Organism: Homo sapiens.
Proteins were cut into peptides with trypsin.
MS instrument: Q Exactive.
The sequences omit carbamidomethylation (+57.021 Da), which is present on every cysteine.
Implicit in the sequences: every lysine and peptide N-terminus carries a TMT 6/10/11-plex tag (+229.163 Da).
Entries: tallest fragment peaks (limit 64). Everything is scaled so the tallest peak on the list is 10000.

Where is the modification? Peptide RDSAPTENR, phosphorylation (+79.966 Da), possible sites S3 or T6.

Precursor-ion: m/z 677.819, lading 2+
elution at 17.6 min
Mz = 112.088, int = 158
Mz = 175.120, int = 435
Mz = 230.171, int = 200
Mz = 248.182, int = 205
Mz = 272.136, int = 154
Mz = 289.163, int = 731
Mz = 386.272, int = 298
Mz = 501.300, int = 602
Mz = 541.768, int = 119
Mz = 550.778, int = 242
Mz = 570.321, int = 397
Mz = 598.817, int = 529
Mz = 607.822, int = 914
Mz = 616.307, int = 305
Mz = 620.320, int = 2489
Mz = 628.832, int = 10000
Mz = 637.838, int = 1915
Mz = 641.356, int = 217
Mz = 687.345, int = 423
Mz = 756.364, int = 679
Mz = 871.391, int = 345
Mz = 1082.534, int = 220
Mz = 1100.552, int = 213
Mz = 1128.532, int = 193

ion(s): y5 at 616.307 and y6 at 687.345 | fits: S3 | does not fit: T6. The answer is S3, corresponding to RDS(+79.97)APTENR.

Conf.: 99%
Explained peaks: imm(R-NH3) at 112.088, y1 at 175.120, whole tag at 230.171, y2-NH3 at 272.136, y2 at 289.163, b1 at 386.272, b2 at 501.300, b3-H3PO4 at 570.321, y5 at 616.307, prec-H3PO4(2+) at 628.832, b4-H3PO4 at 641.356, y6 at 687.345, y7-H3PO4 at 756.364, y8-H3PO4 at 871.391